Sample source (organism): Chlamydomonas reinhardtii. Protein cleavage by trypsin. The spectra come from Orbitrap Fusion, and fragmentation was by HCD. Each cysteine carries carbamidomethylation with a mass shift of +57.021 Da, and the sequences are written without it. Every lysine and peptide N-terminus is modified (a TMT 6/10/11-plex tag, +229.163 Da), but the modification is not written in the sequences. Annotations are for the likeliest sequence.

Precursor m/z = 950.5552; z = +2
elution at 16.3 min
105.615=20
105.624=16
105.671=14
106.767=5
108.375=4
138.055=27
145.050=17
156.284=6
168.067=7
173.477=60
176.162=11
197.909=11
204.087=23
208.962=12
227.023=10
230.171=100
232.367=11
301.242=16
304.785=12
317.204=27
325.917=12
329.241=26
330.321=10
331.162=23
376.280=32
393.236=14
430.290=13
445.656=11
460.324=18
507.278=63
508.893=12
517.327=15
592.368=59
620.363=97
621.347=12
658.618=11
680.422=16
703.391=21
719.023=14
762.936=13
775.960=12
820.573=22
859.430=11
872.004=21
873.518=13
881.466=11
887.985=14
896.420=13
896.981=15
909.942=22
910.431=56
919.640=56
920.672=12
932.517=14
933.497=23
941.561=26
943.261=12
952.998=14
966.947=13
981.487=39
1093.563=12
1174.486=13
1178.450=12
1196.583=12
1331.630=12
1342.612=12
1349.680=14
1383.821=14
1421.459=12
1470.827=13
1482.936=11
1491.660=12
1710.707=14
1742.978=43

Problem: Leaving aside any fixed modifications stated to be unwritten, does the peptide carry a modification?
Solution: No.

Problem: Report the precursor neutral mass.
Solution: The calculation (m/z − 1.00728) × 2 returns 1899.096 Da.

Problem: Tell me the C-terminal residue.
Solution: K = lysine.

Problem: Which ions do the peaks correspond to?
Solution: [(376.28, "y1 +K"), (820.57, "y3 +SK"), (919.64, "y4 +V"), (1383.82, "y8"), (1470.83, "y9 +S"), (317.20, "b1 +S"), (430.29, "b2 +I"), (517.33, "b3 +S"), (703.39, "b5 +GE"), (981.49, "b7 +YD"), (762.94, "b10^2 +VSK"), (941.56, "p-H2O^2"), (230.17, "tag ion")]

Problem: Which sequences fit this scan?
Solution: {"SISGEYDVSKK": "secure"}

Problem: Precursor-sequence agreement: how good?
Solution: The calculated value is m/z 950.5534, and the resulting error is +1.9 ppm.

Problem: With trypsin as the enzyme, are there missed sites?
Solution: Total missed: 1 (after K10).

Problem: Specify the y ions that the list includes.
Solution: y1, y3, y4, y8 and y9.